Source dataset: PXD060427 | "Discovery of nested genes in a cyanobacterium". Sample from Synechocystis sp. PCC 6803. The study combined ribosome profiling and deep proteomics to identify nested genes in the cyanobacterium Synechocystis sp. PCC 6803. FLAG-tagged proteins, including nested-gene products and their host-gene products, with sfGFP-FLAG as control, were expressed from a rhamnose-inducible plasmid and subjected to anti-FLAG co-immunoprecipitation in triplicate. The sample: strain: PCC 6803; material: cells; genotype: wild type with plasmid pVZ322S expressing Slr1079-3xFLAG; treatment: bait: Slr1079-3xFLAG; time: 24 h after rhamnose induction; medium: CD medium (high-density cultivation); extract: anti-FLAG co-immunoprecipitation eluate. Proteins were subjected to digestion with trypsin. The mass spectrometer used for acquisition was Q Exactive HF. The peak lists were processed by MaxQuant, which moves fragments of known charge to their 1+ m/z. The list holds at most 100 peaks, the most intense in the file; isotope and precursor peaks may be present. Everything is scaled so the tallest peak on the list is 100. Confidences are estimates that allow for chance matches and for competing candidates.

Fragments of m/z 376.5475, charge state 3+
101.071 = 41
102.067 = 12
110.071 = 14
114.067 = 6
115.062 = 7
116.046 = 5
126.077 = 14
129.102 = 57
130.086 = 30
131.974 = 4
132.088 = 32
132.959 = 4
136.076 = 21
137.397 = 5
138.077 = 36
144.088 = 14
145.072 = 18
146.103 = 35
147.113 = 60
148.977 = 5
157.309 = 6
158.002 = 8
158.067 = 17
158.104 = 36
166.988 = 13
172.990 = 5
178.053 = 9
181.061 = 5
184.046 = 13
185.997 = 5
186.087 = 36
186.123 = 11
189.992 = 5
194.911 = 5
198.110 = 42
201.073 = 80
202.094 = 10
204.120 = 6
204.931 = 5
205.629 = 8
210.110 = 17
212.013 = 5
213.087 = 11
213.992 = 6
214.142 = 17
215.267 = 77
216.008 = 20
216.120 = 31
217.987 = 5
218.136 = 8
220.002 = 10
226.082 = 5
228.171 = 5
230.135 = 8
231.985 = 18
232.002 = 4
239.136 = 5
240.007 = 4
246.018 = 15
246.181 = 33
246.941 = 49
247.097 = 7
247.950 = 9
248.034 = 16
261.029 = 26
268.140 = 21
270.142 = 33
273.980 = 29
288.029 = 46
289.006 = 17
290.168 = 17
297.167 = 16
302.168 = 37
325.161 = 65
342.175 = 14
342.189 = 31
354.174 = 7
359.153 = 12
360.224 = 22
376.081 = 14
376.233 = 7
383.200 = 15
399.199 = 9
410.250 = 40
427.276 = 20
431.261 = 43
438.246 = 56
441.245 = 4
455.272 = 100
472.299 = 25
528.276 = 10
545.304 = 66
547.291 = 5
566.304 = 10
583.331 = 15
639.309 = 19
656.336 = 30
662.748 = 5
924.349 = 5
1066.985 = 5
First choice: QRGLQNANVK
How sure: near certain, 99%
Mods: none; Chemical formula: C46H82N18O15; Explained intensity: 36%; Bond coverage: 7 of 9; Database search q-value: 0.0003; Protein: Slr0376 protein (slr0376, Q55590); Position in protein: 103-112
Fragment ions:
455.272  b4+
545.304  y5+
325.161  b3-NH3+
147.113  y1+
129.102  y1-H2O+
438.246  b4-NH3+
431.261  y4+
101.071  a1+
246.181  y2+
342.189  b3+
130.086  y1-NH3+
656.336  y6-NH3+
360.224  y3+
268.140  b2-NH3+
427.276  a4+
583.331  b5+
566.304  b5-NH3+
528.276  y5-NH3+
399.199  NANV internal
228.171  y2-H2O+